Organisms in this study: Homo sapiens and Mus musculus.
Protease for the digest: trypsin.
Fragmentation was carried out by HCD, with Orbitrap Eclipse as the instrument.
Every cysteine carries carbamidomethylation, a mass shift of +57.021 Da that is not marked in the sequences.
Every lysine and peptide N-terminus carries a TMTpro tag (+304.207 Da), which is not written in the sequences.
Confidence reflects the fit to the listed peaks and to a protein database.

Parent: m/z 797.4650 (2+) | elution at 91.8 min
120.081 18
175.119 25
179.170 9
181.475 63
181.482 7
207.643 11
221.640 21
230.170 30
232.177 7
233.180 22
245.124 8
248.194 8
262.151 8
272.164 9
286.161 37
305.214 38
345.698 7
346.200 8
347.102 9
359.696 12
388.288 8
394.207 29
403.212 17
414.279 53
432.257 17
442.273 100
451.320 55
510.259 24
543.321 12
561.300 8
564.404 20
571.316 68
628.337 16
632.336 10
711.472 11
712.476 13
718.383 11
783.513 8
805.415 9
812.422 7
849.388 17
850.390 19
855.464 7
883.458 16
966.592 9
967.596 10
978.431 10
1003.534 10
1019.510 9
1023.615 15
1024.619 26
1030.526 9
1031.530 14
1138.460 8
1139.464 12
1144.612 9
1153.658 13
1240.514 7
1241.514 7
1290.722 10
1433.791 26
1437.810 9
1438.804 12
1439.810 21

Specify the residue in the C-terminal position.
K (lysine).

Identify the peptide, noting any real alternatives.
HEGPSAFLK
P(correct): 99%

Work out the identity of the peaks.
{"120.081": "imm(F)", "305.214": "intact tag", "414.279": "a1", "442.273": "b1", "451.320": "y1", "543.321": "a2", "564.404": "y2", "571.316": "b2", "628.337": "b3", "711.472": "y3", "812.422": "b5", "855.464": "a6", "883.458": "b6", "966.592": "y6", "967.596": "y6 13C", "1023.615": "y7", "1030.526": "b7"}

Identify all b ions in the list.
b1, b2, b3, b5, b6 and b7.

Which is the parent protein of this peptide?
Mitochondrial glutamate carrier 1 (SLC25A22, Q9H936, Homo sapiens), residues 278 to 286 (other genes whose proteins hold it: 1).

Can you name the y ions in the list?
y1, y2, y3, y6 and y7.

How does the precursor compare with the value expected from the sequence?
Calculated m/z 797.4659 implies an error of -1.1 ppm.